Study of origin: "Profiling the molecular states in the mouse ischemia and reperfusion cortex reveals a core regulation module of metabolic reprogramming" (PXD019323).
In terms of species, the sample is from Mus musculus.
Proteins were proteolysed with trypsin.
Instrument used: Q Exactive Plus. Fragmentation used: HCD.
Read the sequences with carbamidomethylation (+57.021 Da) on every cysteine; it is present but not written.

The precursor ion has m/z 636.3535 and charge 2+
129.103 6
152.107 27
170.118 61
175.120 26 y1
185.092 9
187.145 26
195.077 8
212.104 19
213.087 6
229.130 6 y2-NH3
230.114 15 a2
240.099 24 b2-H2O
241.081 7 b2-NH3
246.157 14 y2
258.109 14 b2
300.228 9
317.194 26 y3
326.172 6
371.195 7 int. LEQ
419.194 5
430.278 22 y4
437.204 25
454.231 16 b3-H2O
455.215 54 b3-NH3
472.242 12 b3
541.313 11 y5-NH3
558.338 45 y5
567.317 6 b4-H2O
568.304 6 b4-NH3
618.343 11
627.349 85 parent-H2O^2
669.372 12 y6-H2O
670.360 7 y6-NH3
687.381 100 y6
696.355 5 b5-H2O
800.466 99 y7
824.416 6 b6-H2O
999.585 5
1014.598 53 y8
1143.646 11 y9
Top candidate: QEK[hydroxyisobutyryl]LEQLAAR (90%)
Explained intensity: 75%; Bond coverage: 9 of 9; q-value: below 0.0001; Protein match: Spectrin beta chain (Sptbn2, Q68FG2); Order not shown by the fragments: none